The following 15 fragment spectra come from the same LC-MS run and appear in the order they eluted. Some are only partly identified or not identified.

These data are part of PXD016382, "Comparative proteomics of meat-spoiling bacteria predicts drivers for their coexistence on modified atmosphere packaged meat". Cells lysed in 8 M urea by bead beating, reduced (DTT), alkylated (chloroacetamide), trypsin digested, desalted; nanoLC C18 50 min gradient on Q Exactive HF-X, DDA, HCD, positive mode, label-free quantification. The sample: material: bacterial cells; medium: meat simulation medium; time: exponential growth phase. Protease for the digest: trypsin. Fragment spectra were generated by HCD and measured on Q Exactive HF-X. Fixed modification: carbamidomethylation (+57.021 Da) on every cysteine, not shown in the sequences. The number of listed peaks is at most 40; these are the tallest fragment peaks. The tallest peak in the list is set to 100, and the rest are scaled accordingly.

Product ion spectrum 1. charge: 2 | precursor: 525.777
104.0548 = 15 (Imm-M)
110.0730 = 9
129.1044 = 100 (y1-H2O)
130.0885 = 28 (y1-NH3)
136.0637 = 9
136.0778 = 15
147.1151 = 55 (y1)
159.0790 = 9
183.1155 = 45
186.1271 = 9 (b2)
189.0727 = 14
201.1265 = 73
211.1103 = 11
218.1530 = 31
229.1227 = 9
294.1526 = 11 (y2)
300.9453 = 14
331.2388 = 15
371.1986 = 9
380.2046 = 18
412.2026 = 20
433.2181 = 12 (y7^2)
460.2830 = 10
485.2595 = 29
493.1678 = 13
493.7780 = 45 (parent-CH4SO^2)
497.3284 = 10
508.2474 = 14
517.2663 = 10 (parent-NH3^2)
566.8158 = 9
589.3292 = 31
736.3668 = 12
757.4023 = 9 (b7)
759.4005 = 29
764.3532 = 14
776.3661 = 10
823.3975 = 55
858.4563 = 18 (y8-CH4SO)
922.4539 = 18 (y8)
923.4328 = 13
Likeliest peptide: KGPMTEIM[Oxidation]K (prob. 0.99)
Organism: Brochothrix thermosphacta
Neutral mass: 1049.539 Da
Order not shown by the fragments: P3-I7
Apparently also in the isolation window: EVSM[Oxidation]EEIAK, 2+, precursor 526.26. Ions: y2 218.15, b2 229.12, y3 331.24, y4 460.28, y5 589.33, y6 736.37, y7 823.40

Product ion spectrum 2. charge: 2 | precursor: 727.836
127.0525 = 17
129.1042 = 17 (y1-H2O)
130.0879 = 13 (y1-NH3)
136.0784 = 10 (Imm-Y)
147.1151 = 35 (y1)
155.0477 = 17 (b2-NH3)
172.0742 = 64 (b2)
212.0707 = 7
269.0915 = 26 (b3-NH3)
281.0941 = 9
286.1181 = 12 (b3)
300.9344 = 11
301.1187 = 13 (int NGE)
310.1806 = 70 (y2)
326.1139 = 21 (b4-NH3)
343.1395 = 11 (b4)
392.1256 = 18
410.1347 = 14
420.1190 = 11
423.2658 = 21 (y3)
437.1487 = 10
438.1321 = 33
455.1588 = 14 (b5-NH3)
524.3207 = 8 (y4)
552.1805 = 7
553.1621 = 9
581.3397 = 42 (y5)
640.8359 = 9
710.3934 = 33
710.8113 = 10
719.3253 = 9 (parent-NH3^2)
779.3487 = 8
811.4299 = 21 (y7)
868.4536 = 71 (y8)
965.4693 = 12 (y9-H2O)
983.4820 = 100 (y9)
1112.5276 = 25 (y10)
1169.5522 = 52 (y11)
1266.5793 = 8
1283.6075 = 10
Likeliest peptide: GNNGEDGTEGTIYK (prob. 0.99)
Organism: Brochothrix thermosphacta
Neutral mass: 1453.657 Da
Order not shown by the fragments: G1-N2, T8-E9

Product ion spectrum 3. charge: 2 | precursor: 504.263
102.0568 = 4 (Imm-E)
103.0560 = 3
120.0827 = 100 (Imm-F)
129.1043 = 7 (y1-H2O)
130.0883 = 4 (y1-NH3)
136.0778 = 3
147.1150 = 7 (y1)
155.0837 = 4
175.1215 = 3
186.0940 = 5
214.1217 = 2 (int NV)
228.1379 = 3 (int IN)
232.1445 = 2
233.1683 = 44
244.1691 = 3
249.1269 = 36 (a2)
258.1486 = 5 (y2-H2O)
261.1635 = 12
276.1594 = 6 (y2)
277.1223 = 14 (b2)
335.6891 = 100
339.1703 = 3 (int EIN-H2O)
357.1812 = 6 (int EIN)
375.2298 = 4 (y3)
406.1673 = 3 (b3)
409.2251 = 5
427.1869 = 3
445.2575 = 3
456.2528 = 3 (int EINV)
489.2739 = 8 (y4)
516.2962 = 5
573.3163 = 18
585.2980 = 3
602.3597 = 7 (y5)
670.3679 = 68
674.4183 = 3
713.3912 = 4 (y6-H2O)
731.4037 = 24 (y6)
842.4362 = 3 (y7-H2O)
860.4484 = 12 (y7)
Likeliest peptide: FEEINVEK (prob. 0.99)
Neutral mass: 1006.511 Da
Order not shown by the fragments: none

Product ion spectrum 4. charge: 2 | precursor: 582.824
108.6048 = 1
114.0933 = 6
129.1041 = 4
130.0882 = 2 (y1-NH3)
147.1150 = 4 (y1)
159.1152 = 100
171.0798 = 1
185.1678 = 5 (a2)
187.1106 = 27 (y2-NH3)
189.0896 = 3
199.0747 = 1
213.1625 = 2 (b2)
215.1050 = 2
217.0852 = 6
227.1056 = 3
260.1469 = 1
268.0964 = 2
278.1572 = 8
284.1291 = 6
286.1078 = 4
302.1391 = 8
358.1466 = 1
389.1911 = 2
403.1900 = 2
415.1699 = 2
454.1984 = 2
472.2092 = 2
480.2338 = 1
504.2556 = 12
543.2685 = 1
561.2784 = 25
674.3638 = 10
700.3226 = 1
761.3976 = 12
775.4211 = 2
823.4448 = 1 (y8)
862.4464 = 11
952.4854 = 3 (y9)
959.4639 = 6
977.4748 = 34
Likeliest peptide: VIEYQASLGGK (prob. 0.90)
Organism: Brochothrix thermosphacta
Neutral mass: 1163.633 Da
Order not shown by the fragments: V1-I2, Y4-G10

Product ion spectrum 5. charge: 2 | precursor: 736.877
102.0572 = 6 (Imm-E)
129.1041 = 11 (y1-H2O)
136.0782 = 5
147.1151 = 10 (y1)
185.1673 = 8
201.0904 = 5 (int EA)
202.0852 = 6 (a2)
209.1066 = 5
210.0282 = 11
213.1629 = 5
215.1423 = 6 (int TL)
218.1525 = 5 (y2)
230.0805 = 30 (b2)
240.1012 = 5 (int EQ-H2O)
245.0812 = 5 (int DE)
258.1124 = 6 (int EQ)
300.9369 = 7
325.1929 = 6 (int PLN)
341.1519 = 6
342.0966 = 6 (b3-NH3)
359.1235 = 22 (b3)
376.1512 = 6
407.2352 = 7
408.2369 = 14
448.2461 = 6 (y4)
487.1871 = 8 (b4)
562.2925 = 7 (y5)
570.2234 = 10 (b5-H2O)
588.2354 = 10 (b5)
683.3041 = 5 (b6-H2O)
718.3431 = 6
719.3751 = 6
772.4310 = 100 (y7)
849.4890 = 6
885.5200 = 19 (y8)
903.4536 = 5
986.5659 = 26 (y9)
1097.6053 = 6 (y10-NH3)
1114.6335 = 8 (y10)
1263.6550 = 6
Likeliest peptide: NDEQTLPLNTEAK (prob. 0.99)
Neutral mass: 1471.739 Da
Order not shown by the fragments: N1-D2, P7-L8, T10-E11

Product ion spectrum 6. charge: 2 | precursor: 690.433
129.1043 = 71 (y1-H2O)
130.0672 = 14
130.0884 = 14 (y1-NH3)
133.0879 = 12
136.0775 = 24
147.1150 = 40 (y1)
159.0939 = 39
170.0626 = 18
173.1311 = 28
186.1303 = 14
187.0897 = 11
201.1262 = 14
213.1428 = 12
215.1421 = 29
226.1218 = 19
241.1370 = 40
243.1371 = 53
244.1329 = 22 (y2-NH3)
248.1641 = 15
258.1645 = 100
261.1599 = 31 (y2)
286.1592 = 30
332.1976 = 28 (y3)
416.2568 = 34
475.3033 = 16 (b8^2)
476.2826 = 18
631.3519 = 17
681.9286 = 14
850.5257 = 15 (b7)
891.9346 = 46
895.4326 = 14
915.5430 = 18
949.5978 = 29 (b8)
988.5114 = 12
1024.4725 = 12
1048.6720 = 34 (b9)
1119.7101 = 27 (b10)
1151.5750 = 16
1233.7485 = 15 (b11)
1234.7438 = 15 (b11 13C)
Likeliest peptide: LLERPQIVVANK (prob. 0.90)
Neutral mass: 1378.851 Da
Order not shown by the fragments: L1-I7
Apparently also in the isolation window: WVASETDKYEEVTNPATK, 3+, precursor 690.01. Ions: y2 248.16, b2 286.16, y4 416.26, y6 631.35, y9 988.51, y10 1151.58

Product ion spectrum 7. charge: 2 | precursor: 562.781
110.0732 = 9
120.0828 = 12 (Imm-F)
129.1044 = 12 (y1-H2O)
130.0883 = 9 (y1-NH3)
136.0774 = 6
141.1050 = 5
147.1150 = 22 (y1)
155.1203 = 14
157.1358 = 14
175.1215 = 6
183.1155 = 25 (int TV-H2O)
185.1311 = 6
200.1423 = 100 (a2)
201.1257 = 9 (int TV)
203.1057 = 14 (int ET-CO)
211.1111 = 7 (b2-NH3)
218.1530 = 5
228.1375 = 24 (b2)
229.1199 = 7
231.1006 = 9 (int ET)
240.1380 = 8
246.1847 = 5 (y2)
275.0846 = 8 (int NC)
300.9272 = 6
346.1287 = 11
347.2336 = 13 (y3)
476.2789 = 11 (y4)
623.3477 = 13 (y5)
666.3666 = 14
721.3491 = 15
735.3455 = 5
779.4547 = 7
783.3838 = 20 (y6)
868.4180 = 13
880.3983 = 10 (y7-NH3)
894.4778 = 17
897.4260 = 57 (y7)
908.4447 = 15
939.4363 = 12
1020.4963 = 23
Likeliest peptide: NLNCFETVK (prob. 0.99)
Neutral mass: 1123.547 Da
Order not shown by the fragments: N1-L2

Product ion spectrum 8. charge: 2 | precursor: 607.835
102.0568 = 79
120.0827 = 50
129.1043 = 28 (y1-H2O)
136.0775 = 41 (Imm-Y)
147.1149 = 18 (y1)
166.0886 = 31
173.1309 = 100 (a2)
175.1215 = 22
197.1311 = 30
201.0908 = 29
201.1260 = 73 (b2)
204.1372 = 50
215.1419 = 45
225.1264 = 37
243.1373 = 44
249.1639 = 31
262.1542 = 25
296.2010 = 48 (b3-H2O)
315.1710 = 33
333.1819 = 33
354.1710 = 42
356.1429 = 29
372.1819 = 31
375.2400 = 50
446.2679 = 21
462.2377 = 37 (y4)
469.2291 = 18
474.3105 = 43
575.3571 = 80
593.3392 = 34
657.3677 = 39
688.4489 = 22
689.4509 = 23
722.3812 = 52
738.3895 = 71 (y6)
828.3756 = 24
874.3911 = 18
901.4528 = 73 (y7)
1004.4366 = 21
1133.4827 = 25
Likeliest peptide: LSIYYLNNSK (prob. 0.99)
Neutral mass: 1213.655 Da
Order not shown by the fragments: L1-S2, Y5-L6, N7-S9
Apparently also in the isolation window: MSHISTGGGASLEFIEGK, 3+, precursor 607.64. Ions: y2 204.14, y3 333.18, b3 356.14, y4 446.27, b4 469.23, y5 593.34, y6 722.38, b9 828.38

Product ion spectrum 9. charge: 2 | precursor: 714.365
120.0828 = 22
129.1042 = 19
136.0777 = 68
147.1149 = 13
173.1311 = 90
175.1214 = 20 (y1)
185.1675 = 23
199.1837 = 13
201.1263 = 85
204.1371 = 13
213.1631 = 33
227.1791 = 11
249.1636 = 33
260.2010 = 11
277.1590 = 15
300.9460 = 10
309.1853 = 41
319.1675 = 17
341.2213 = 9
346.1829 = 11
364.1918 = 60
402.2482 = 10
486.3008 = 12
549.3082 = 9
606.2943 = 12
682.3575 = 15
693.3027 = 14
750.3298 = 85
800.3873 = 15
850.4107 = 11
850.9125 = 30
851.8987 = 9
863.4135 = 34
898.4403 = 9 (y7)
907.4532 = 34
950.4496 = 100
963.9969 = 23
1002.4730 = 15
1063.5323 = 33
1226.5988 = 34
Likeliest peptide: [Acetyl]-M[Oxidation]ILNHLTDEQR (prob. 0.45); alternatively RGAFSSVSMSGGAGR via the M+1 peak (prob. 0.10); alternatively anything else (prob. 0.45)
Another sequence also explains some of the peaks.
Neutral mass: 1426.715 Da

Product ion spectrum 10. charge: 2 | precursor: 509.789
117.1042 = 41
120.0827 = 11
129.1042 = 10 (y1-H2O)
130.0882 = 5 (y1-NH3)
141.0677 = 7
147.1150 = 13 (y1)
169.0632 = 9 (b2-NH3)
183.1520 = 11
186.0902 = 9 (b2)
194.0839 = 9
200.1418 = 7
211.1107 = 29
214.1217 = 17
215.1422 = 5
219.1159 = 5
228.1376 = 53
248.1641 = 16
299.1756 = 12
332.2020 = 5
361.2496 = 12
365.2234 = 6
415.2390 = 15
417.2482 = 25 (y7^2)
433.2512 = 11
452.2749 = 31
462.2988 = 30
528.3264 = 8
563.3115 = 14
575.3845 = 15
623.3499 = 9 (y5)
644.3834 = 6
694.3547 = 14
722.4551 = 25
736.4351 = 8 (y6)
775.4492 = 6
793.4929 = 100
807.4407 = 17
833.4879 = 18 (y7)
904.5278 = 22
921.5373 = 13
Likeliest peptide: ANPLEYALK (prob. 0.90)
Organism: Brochothrix thermosphacta
Neutral mass: 1017.563 Da
Order not shown by the fragments: A1-N2, E5-L8

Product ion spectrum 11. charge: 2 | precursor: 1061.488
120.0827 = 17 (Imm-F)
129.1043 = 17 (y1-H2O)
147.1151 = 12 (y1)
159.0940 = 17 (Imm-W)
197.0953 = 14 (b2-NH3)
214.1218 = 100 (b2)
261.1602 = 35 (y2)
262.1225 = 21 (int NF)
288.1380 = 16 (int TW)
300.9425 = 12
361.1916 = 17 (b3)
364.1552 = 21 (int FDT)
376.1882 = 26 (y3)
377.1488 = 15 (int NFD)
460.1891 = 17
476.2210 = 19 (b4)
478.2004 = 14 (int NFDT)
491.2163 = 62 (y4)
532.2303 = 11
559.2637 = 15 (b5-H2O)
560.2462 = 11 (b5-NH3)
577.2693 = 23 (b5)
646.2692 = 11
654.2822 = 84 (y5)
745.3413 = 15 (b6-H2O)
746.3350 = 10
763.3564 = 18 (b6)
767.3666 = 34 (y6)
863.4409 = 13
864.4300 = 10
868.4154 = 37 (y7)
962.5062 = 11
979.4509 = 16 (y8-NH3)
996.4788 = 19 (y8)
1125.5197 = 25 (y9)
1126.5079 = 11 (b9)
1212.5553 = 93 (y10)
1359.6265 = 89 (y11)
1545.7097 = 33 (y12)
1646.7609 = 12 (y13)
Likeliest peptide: VNFDTWFSEQTLYDDNK (prob. 0.99)
Organism: Brochothrix thermosphacta
Neutral mass: 2120.961 Da
Order not shown by the fragments: V1-N2

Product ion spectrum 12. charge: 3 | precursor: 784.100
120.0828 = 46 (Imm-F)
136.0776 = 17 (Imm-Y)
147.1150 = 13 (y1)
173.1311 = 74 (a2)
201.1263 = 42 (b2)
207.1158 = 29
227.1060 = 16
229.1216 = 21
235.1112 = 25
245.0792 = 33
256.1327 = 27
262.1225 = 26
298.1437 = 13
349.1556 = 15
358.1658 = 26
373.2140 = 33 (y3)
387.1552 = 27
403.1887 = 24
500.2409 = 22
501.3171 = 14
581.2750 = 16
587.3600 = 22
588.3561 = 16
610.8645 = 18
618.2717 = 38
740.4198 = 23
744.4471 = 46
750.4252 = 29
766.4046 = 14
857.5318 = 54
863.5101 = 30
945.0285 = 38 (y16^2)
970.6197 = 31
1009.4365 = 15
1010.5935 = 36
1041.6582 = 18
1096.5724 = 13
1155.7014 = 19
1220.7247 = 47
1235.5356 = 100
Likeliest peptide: SIFNPVMQTSLQYLNIKPEK (prob. 0.60); alternatively anything else (prob. 0.40)
Neutral mass: 2349.278 Da

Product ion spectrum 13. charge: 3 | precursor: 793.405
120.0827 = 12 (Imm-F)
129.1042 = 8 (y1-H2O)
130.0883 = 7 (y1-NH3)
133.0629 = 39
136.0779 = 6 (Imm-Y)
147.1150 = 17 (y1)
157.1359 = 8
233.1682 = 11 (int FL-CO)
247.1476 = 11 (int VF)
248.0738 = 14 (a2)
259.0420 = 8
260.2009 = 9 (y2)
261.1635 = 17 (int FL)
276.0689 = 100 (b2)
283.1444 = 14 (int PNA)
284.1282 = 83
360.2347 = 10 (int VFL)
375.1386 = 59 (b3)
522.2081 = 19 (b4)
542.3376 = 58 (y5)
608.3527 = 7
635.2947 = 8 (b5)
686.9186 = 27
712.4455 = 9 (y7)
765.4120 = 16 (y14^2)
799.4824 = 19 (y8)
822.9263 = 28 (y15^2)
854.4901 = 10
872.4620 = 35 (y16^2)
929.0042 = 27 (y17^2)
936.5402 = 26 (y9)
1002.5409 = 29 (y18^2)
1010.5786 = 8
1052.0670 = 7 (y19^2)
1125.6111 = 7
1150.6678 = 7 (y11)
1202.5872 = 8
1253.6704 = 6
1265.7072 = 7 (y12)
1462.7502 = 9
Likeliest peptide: DCVFLVDTYDTLHSGIPNAIK (prob. 0.99)
Neutral mass: 2377.193 Da
Order not shown by the fragments: D1-C2, T8-Y9, T11-L12, G15-I16, P17-A19

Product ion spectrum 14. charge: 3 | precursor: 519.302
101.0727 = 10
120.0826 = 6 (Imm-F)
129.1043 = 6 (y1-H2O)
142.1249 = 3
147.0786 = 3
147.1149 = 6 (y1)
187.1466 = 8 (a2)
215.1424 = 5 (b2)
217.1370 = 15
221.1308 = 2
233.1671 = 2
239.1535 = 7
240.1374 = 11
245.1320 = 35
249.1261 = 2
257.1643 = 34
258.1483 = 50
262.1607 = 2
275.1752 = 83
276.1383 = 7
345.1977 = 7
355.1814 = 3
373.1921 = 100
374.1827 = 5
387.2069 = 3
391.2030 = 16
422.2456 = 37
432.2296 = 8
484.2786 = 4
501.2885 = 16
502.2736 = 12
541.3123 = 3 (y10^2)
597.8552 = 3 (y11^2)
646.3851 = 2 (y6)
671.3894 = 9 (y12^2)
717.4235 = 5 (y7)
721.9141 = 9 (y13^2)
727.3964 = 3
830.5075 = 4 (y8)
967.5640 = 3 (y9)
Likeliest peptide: ITFLNHLASELGLK (prob. 0.90)
Organism: Brochothrix thermosphacta
Neutral mass: 1554.884 Da
Order not shown by the fragments: S9-L13

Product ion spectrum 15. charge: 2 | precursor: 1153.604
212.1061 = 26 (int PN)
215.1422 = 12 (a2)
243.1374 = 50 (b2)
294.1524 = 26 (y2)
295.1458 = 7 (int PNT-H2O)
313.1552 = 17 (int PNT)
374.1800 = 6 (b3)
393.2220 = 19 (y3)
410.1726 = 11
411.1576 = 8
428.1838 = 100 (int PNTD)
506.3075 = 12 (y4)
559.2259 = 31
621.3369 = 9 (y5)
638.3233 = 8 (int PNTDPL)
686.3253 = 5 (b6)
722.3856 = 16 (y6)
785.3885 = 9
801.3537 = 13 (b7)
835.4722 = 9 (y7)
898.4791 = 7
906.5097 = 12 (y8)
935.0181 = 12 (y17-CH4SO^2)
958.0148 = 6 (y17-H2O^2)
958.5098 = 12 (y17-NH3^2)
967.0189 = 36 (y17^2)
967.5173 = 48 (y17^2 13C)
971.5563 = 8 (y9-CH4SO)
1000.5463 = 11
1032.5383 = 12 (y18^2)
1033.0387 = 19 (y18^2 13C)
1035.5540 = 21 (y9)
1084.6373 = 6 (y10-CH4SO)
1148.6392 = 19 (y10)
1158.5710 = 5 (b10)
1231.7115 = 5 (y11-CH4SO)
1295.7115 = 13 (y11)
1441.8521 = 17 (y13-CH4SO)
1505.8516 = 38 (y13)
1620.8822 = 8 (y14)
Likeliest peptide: LEMPNTDPLFIEALTDIVM[Oxidation]K (prob. 0.99)
Organism: Brochothrix thermosphacta
Neutral mass: 2305.193 Da
Order not shown by the fragments: L1-E2, P4-T6, P8-L9, M19-K20